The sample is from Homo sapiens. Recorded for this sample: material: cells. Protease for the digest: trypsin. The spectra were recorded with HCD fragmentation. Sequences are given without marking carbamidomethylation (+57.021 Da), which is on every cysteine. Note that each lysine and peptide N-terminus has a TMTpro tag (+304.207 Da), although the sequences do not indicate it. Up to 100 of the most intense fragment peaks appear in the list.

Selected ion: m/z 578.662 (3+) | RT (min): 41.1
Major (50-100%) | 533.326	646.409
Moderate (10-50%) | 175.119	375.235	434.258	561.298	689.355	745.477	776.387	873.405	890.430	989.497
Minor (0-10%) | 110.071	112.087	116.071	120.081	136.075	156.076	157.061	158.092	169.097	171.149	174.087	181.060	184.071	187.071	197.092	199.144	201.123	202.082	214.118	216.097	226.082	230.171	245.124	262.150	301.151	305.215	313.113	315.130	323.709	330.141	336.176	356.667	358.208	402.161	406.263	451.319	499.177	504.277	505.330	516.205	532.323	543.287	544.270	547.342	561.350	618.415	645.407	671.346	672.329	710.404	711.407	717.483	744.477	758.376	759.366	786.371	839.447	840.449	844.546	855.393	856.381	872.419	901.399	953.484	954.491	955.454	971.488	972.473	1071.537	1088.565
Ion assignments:
175.119	y1
262.150	y2
375.235	y3
504.277	y4
561.298	y5
689.355	y6
776.387	y7
890.430	y8
989.497	y9
1088.565	y10
434.258	b1
533.326	b2
646.409	b3
745.477	b4
844.546	b5
158.092	y1-NH3
245.124	y2-NH3
358.208	y3-NH3
543.287	y5-H2O
544.270	y5-NH3
671.346	y6-H2O
672.329	y6-NH3
336.176	y6-H2O^2
758.376	y7-H2O
759.366	y7-NH3
872.419	y8-H2O
873.405	y8-NH3
971.488	y9-H2O
972.473	y9-NH3
1071.537	y10-NH3
406.263	a1
505.330	a2
618.415	a3
717.483	a4
171.149	int. VV-CO
174.087	int. NS-CO
184.071	int. NS-H2O
187.071	int. GE
199.144	int. VV
201.123	int. IS
202.082	int. NS
214.118	int. VN
216.097	int. SQ
301.151	int. VNS
315.130	int. QGE
330.141	int. NSQ
402.161	int. SQGE
112.087	R-NH3 immonium
305.215	cleaved tag
Matches:
1. EVLVVNSQGEISR | firm, 99%
Modified residues: only the fixed ones
Calculated mass: 1732.9644 Da
Cleavages seen: 12 of 12
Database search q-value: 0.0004